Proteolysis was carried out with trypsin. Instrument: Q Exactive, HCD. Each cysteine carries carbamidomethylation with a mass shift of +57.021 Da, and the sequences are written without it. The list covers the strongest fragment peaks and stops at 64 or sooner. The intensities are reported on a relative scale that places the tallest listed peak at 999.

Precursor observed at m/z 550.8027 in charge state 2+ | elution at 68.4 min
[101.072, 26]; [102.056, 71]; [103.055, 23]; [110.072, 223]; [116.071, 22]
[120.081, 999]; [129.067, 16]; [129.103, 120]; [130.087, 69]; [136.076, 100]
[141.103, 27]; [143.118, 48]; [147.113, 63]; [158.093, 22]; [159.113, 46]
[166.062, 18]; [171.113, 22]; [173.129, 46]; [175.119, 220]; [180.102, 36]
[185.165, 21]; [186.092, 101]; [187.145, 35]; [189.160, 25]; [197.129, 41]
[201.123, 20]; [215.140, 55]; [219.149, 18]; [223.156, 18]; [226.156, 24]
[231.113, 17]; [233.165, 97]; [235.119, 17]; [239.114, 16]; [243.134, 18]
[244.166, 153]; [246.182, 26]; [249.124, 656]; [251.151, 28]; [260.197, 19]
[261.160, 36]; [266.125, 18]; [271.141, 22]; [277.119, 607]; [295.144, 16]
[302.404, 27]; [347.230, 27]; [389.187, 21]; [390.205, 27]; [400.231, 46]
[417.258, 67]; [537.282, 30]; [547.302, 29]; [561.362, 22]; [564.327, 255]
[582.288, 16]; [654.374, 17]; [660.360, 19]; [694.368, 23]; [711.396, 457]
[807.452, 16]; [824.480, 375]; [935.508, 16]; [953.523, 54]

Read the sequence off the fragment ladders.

The precursor is at m/z 550.8027, its charge is 2+, and its neutral mass is 1099.591 Da.

y series from the C-terminal end, starting value H2O + H+ (19.018):
y1 175.119: +156.101 = R
y? 417.258: +242.139 = a gap that may be E + L/I, or K + N (this step gives no order)
y? 564.327: +147.069 = F
y? 711.396: +147.069 = F
y? 824.480: +113.084 = L/I
y? 953.523: +129.043 = E
Taking the last y ion from MH+ leaves 147.08 = F

b series (read from the N-terminus; start 1.007, a proton):
b2 277.119: +276.112 = a gap that may be E + F (this step gives no order)
b3 390.205: +113.086 = L/I

These singly charged ions give only part of the sequence: FELFF<gap 242.139>R. L stands for leucine or isoleucine, which have the same mass.

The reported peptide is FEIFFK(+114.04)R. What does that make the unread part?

The gap of 242.139 is K(+114.04), calculated 242.138.
Its calculated mass is 1099.581 Da, and the precursor gives 1099.591.

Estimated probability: 0.90
Peak annotations: 120.081 [immonium F]; 249.124 [a2]; 277.119 [b2]; 711.396 [y4]; 824.480 [y5]; 564.327 [y3]; 175.119 [y1]; 233.165 [internal IF-CO]; 102.056 [immonium E]; 417.258 [y2]; 215.140 [internal EI-CO]; 953.523 [y6]; 400.231 [y2-NH3]; 261.160 [internal IF]; 537.282 [internal FFK(+114.04)]; 547.302 [y3-NH3]; 390.205 [b3]; 694.368 [y4-NH3]; 158.093 [y1-NH3]; 243.134 [internal EI]; 935.508 [y6-H2O]; 807.452 [y5-NH3]; 295.144 [internal FF]